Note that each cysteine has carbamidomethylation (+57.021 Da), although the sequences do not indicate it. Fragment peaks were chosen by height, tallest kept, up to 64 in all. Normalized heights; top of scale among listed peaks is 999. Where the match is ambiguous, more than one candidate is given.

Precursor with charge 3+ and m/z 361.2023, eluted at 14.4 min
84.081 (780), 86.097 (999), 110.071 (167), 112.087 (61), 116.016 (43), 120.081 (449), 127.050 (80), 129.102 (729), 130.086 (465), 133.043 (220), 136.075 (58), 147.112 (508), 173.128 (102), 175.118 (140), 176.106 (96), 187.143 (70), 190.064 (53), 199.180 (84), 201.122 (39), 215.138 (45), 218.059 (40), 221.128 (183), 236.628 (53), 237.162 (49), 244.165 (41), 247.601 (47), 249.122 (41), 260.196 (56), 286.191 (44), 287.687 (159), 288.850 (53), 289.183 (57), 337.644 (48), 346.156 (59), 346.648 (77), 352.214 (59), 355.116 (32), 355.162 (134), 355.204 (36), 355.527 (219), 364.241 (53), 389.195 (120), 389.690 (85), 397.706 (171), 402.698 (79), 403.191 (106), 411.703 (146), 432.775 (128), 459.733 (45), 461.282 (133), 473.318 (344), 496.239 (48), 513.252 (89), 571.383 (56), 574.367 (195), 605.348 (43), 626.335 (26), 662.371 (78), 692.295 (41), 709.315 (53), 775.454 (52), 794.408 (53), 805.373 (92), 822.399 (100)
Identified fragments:
mz,ion
147.112,y1 +K
260.196,y2 +L
187.143,y3++ +L
571.383,y5 +PT
286.191,y5++
364.241,y6++ +R
432.775,y7++ +H
288.850,y7+++
461.282,y8++ +G
218.059,b2 +CG
355.116,b3 +H
709.315,b6 +RPT
355.162,b6++
822.399,b7 +L
411.703,b7++
129.102,y1-H2O
130.086,y1-NH3
247.601,b4-NH3++
692.295,b6-NH3
346.156,b6-H2O++
346.648,b6-NH3++
805.373,b7-NH3
402.698,b7-H2O++
403.191,b7-NH3++
459.733,b8-NH3++
133.043,a1
190.064,a2
794.408,a7
355.527,precursor-NH3+++
215.138,internal TL
84.081,K-NH3 immonium
86.097,L/I immonium
110.071,H immonium
112.087,R-NH3 immonium
289.183,y7+++ isotope
Proposed peptide: CGHRPTLLK
Probability: 99%
Close rivals: none in contention
Elemental formula: C46H80N16O12S
Precursor mass error: -1.1 ppm
Bonds covered: 7 of 8
Protein: Eukaryotic translation initiation factor 3 subunit B (A0A7M7GFP2)
Residues: 489-497
Taxon: Nasonia vitripennis

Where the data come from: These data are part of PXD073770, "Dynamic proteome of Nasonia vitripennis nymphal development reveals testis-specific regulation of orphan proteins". Origin (species): Nasonia vitripennis. Digestion protease: trypsin. Data were collected on Q Exactive HF.